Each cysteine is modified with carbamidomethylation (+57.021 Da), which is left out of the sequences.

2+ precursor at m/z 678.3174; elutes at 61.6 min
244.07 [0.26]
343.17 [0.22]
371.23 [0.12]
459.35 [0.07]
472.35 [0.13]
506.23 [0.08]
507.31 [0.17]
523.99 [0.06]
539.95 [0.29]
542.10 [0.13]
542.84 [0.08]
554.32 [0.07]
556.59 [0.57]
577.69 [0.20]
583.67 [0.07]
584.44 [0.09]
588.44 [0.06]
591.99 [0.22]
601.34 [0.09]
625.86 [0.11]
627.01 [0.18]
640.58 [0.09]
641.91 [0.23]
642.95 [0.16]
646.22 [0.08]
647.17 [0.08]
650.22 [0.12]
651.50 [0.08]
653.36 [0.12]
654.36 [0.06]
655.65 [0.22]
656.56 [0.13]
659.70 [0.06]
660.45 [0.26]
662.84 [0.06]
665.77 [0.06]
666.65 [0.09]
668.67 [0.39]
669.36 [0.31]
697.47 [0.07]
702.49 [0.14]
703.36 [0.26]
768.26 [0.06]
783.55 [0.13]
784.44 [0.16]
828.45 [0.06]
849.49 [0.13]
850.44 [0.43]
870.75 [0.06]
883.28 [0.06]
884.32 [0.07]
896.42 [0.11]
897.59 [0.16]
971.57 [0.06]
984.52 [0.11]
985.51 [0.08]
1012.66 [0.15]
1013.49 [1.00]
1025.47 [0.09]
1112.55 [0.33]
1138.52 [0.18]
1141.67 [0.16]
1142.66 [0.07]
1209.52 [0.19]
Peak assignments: 459.35 (y(4)) | 588.44 (y(5)) | 703.36 (y(6)) | 850.44 (y(7)) | 1013.49 (y(8)) | 507.31 (y(8)^2) | 1112.55 (y(9)) | 556.59 (y(9)^2) | 244.07 (b(2)) | 343.17 (b(3)) | 506.23 (b(4)) | 653.36 (b(5)) | 768.26 (b(6)) | 1025.47 (b(8)) | 1138.52 (b(9)) | 1209.52 (b(10)) | 669.36 (prec-H2O^2) | 654.36 (b(5) isotope)
Peptide candidates: {"GWVYM[Oxidation]DEQIAK": "very strong, 99%"}
Calculated monoisotopic mass: 1354.6227 Da
Mass error: -1.8 ppm
Share of listed intensity explained: 44%
Bond coverage: 9 of 10
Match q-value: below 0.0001
Source protein: Protein DltD (dltD, A0A0H3K6Z5)
Protein's organism: Staphylococcus aureus
Observed mass: 1354.620 Da
Order taken from the database: G1-W2

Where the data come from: In terms of species, the sample is from Staphylococcus aureus subsp. aureus str. Newman. Experimental condition: strain: Newman; material: cells; medium: chemically defined medium without methionine; treatment: methionine addition after methionine deprivation; dose: 10 mM methionine; time: 60 min after methionine addition; method: Orbitrap Elite, label-free. Protease: trypsin. Frag. method: CID. Fragment tolerance: 0.5 m/z.